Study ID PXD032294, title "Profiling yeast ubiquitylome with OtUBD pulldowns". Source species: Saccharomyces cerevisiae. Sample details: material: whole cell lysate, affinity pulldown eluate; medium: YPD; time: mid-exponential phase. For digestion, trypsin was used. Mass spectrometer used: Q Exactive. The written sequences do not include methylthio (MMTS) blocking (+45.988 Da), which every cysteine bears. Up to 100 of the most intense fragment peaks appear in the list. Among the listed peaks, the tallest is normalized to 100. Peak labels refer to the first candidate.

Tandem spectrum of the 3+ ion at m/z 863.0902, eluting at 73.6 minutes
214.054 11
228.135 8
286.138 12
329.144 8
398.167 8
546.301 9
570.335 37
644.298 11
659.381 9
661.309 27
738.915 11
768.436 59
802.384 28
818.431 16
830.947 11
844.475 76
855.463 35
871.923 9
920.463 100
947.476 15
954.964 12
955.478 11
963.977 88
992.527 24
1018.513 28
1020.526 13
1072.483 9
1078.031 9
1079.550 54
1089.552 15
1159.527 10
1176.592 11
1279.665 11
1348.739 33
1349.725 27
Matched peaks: 570.34 y5, 768.44 y7, 855.46 y8, 992.53 y9, 1079.55 y10, 1279.67 y12, 871.92 y17^2, 920.46 y18^2, 963.98 y19^2, 1020.53 y20^2, 661.31 b7, 954.96 y19-H2O^2, 955.48 y19-NH3^2, 329.14 b4-H2O, 644.30 b7-NH3, 228.14 int. NI, 286.14 int. PST
Proposed peptide: SASTSNISPSTSSTSISHSPTPANLR
Chance of being right: 0.90
Lower-ranked matches: none
PTMs: none
Molecular formula: C105H175N33O43
Precursor error: -1.3 ppm
Explained intensity: 61%
Backbone bonds with an ion: 10 of 25
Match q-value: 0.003
Species: Saccharomyces cerevisiae
Stretches of unproven order: S1-N6, S10-T14, S15-I16, P20-T21, P22-R26